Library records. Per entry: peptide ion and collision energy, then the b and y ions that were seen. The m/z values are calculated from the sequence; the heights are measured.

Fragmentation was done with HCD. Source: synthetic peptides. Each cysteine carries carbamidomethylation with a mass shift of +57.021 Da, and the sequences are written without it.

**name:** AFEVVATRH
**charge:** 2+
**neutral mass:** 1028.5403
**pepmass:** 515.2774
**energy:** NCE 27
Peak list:
156.077	240 [y1+]
219.113	640 [b2+]
292.169	20 [y5++]
312.178	50 [y2+]
341.703	80 [y6++]
348.155	740 [b3+]
406.225	320 [y7++]
413.226	220 [y3+]
437.743	10 [b8++]
447.224	370 [b4+]
479.759	180 [y8++]
484.263	770 [y4+]
546.292	90 [b5+]
583.331	1000 [y5+]
617.329	30 [b6+]
682.399	520 [y6+]
811.442	470 [y7+]
874.478	180 [b8+]
//

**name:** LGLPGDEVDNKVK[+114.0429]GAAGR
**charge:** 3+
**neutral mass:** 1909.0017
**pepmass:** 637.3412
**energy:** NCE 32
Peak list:
171.113	90 [b2+]
175.119	40 [y1+]
232.140	30 [y2+]
284.197	40 [b3+]
303.178	50 [y3+]
337.191	10 [y6++]
374.215	30 [y4+]
386.725	30 [y7++]
431.236	240 [y5+]
450.772	50 [y8++]
507.794	150 [y9++]
565.307	140 [y10++]
614.841	120 [y11++]
673.374	280 [y6+]
679.363	120 [y12++]
736.876	170 [y13++]
765.387	470 [y14++]
772.442	190 [y7+]
813.913	1000 [y15++]
870.455	10 [y16++]
898.966	40 [y17++]
900.537	40 [y8+]
1014.580	100 [y9+]
1129.607	110 [y10+]
1228.676	30 [y11+]
//

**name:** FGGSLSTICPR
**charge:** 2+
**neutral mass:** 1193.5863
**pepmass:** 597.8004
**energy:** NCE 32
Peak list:
175.119	20 [y1+]
205.097	220 [b2+]
262.119	120 [b3+]
272.172	120 [y2+]
349.151	90 [b4+]
432.202	200 [y3+]
462.235	10 [b5+]
545.286	170 [y4+]
646.334	330 [y5+]
733.366	1000 [y6+]
846.450	290 [y7+]
933.482	130 [y8+]
990.504	200 [y9+]
1047.525	270 [y10+]
//

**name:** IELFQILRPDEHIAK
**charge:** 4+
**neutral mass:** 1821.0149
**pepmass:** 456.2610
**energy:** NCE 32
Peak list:
147.113	290 [y1+]
218.150	770 [y2+]
234.650	40 [y4++]
243.134	890 [b2+]
299.171	50 [y5++]
331.234	260 [y3+]
356.218	70 [b3+]
397.900	10 [y10+++]
405.211	20 [y7++]
468.293	110 [y4+]
483.262	160 [y8++]
489.609	20 [y12+++]
539.804	520 [y9++]
596.346	940 [y10++]
597.336	360 [y5+]
660.375	1000 [y11++]
712.362	20 [y6+]
733.909	810 [y12++]
790.451	50 [y13++]
809.415	140 [y7+]
965.516	20 [y8+]
1078.600	30 [y9+]
1191.684	30 [y10+]
//

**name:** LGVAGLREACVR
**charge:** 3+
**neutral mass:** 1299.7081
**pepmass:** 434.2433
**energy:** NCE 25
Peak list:
171.113	50 [b2+]
270.181	20 [b3+]
480.756	140 [y8++]
516.274	400 [y9++]
565.809	280 [y10++]
594.319	1000 [y11++]
//

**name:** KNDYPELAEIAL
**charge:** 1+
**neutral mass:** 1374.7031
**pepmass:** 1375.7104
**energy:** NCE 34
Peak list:
243.145	120 [b2+]
358.172	200 [b3+]
521.235	510 [b4+]
618.288	190 [b5+]
747.331	410 [b6+]
855.482	430 [y8+]
860.415	620 [b7+]
931.452	660 [b8+]
1018.546	90 [y9+]
1060.495	1000 [b9+]
1173.579	600 [b10+]
1244.616	310 [b11+]
//

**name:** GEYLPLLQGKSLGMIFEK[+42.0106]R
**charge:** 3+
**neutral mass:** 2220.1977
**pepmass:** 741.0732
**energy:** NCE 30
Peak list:
175.119	20 [y1+]
187.071	120 [b2+]
311.171	10 [y4++]
345.224	60 [y2+]
350.135	470 [b3+]
367.713	10 [y5++]
463.219	50 [b4+]
474.267	40 [y3+]
621.336	190 [y4+]
625.850	10 [y10++]
654.361	50 [y11++]
673.356	20 [b6+]
718.390	50 [y12++]
734.420	90 [y5+]
774.932	120 [y13++]
831.474	50 [y14++]
865.460	40 [y6+]
880.000	1000 [y15++]
914.498	10 [b8+]
922.482	170 [y7+]
936.542	90 [y16++]
971.520	30 [b9+]
1018.074	50 [y17++]
1035.566	40 [y8+]
1122.598	100 [y9+]
1250.693	20 [y10+]
1307.714	70 [y11+]
1435.773	30 [y12+]
//

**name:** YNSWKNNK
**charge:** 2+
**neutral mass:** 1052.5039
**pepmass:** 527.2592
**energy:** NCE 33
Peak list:
147.113	1000 [y1+]
261.156	189 [y2+]
278.114	622 [b2+]
340.164	54 [b5++]
365.146	216 [b3+]
375.199	567 [y3+]
388.706	243 [y6++]
445.728	406 [y7++]
454.206	27 [b7++]
503.294	459 [y4+]
689.373	378 [y5+]
776.405	973 [y6+]
890.448	459 [y7+]
907.406	27 [b7+]
//

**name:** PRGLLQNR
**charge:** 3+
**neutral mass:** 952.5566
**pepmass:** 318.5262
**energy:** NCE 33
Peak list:
127.584	120 [b2++]
156.095	90 [b3++]
175.119	630 [y1+]
212.637	30 [b4++]
254.161	240 [b2+]
289.162	400 [y2+]
311.183	600 [b3+]
417.220	730 [y3+]
424.267	1000 [b4+]
530.305	110 [y4+]
537.351	110 [b5+]
//

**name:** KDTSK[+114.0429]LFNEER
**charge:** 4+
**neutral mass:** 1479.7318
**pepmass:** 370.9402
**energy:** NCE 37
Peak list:
175.119	1000 [y1+]
244.129	258 [b2+]
304.162	685 [y2+]
337.677	56 [b5++]
345.177	169 [b3+]
432.209	124 [b4+]
433.204	405 [y3+]
547.247	472 [y4+]
674.347	112 [b5+]
694.315	112 [y5+]
//

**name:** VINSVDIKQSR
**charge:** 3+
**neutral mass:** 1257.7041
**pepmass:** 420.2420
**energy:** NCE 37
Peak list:
175.119	310 [y1+]
213.160	80 [b2+]
259.656	30 [y4++]
262.151	160 [y2+]
316.198	120 [y5++]
373.711	130 [y6++]
390.210	400 [y3+]
423.246	90 [y7++]
466.762	110 [y8++]
518.305	590 [y4+]
523.783	30 [y9++]
631.389	580 [y5+]
746.416	1000 [y6+]
845.484	250 [y7+]
932.516	190 [y8+]
1046.559	70 [y9+]
//

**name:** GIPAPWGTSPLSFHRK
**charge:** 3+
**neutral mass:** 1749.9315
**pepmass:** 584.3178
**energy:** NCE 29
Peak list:
171.113	42 [b2+]
268.166	31 [b3+]
303.214	10 [y2+]
337.690	10 [y5++]
339.203	21 [b4+]
440.273	21 [y3+]
442.759	31 [y7++]
486.275	10 [y8++]
536.799	10 [y9++]
565.309	177 [y10++]
587.341	21 [y4+]
658.349	188 [y11++]
674.373	52 [y5+]
706.875	1000 [y12++]
742.394	125 [y13++]
787.457	10 [y6+]
790.920	302 [y14++]
884.510	52 [y7+]
971.542	21 [y8+]
1072.590	10 [y9+]
1129.611	52 [y10+]
//

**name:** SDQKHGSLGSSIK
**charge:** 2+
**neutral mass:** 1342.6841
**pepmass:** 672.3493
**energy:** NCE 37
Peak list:
147.113	610 [y1+]
203.066	220 [b2+]
260.197	180 [y2+]
331.125	130 [b3+]
347.229	120 [y3+]
434.261	40 [y4+]
443.243	250 [y9++]
491.282	160 [y5+]
507.291	50 [y10++]
604.366	60 [y6+]
653.300	50 [b6+]
691.398	180 [y7+]
748.420	840 [y8+]
853.416	120 [b8+]
885.479	1000 [y9+]
997.470	40 [b10+]
1013.574	130 [y10+]
1084.502	150 [b11+]
//

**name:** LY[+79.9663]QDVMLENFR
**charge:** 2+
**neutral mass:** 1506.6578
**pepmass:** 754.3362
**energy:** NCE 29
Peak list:
175.119	80 [y1+]
322.187	70 [y2+]
357.121	810 [b2+]
436.230	260 [y3+]
485.180	220 [b3+]
565.273	370 [y4+]
576.279	10 [y9++]
600.207	460 [b4+]
678.357	520 [y5+]
697.794	20 [y10++]
699.275	150 [b5+]
809.397	1000 [y6+]
830.315	90 [b6+]
908.466	340 [y7+]
1023.493	600 [y8+]
1151.551	600 [y9+]
1394.581	140 [y10+]
//